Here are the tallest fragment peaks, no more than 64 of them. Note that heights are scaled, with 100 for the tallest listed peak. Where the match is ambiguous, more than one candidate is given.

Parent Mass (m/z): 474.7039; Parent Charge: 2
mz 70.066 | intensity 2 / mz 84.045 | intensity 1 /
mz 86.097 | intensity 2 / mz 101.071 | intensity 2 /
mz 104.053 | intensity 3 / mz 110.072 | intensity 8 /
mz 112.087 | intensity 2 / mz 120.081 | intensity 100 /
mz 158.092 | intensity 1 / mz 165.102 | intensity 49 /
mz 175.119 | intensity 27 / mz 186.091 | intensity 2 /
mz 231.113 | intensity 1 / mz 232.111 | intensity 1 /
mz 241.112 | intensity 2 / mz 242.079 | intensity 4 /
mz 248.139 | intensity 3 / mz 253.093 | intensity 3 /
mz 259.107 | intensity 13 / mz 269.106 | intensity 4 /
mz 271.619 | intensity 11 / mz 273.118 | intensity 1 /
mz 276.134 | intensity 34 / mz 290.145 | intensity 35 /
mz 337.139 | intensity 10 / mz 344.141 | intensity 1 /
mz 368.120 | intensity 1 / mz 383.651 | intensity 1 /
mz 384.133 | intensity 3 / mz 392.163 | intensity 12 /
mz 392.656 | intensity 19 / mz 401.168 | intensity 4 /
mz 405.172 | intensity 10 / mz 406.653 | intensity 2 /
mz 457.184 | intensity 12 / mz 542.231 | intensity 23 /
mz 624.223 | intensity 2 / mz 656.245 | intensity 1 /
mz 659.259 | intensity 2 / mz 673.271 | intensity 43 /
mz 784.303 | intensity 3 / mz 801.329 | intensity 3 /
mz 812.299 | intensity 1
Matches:
1. FQMHDDR [confident]
PTMs: none; Chemical formula: C39H57N13O13S; Monoisotopic mass: 947.3919 Da; Mass error: +1.4 ppm; Bonds covered: 6 of 6; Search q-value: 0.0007; Source protein: N-terminal acetyltransferase A complex subunit NAT1 (NAT1, P12945); Species: Saccharomyces cerevisiae; Observed mass: 947.393 Da; Cleavage: one end was not made by the enzyme; Order taken from the database: none
Fragment assignments:
m/z 120.081: imm(F)
m/z 673.271: y_5
m/z 290.145: y_2
m/z 276.134: b_2
m/z 175.119: y_1
m/z 542.231: y_4
m/z 392.656: y_6-NH3(2+)
m/z 259.107: b_2-NH3
m/z 392.163: y_6-H2O(2+)
m/z 271.619: y_4(2+)
m/z 405.172: y_3
m/z 337.139: y_5(2+)
m/z 110.072: imm(H)
m/z 269.106: internal MH
m/z 401.168: y_6(2+)
m/z 801.329: y_6
m/z 784.303: y_6-NH3
m/z 248.139: a_2
m/z 104.053: imm(M)
m/z 384.133: internal MHD
m/z 253.093: internal HD
m/z 112.087: imm(R-NH3)
m/z 241.112: internal MH-CO
m/z 659.259: b_5
m/z 101.071: imm(Q)
m/z 656.245: y_5-NH3
m/z 158.092: y_1-NH3
m/z 273.118: y_2-NH3
m/z 368.120: internal HDD
m/z 84.045: imm(Q-NH3)

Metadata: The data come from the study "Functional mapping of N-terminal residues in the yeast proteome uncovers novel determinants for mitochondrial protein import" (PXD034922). The biological material was derived from Saccharomyces cerevisiae. Recorded for this sample: strain: BY4741; material: cells; genotype: ARD1-protein A tagged; treatment: bait Ard1p (NatA); extract: IgG affinity purification of translating ribosomes (sel-TRAP). The sample was digested using trypsin. Recorded with HCD fragmentation (instrument: Q Exactive).